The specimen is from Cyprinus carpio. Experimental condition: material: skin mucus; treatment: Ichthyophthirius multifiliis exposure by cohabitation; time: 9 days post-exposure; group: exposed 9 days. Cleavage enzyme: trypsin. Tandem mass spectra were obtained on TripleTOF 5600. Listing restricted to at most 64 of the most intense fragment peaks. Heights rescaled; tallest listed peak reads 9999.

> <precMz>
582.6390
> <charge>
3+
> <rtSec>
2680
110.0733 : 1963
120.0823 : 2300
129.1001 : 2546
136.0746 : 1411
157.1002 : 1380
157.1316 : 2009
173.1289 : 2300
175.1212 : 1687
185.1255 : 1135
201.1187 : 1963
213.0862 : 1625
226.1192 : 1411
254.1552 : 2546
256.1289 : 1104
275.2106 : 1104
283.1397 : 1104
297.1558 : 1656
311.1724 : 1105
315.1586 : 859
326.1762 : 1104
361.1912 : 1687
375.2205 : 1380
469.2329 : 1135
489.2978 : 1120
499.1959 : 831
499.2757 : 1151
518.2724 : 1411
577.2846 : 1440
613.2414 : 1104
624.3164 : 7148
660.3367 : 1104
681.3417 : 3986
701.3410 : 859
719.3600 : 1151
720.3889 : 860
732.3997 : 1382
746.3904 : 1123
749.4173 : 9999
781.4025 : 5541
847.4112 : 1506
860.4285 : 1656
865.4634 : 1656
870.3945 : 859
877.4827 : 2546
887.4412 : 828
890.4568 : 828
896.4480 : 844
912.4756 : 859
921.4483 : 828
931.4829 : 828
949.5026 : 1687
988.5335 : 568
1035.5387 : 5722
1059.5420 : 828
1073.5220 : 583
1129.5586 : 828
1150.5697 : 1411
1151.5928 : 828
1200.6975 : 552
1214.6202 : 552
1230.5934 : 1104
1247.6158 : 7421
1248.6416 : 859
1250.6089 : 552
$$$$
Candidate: AISINPDSAQPYKWR - secure
Modified residues: none | Elemental formula: C79H120N22O23 | Mass error: +3.1 ppm | Share of listed intensity explained: 57% | Backbone bonds with an ion: 10 of 14 | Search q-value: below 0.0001
Annotation: y1 (175.1212) | y2 (361.1912) | y3 (489.2978) | y5 (749.4173) | y6 (877.4827) | y8 (1035.5387) | y8 2+ (518.2724) | y9 (1150.5697) | y10 (1247.6158) | y10 2+ (624.3164) | y11 2+ (681.3417) | y13 2+ (781.4025) | b2 (185.1255) | y5-NH3 (732.3997) | y6-NH3 (860.4285) | y7-NH3 (931.4829) | y10-NH3 (1230.5934) | b3-H2O (254.1552) | a2 (157.1316) | int. QP (226.1192) | int. AQP (297.1558) | imm Y (136.0746)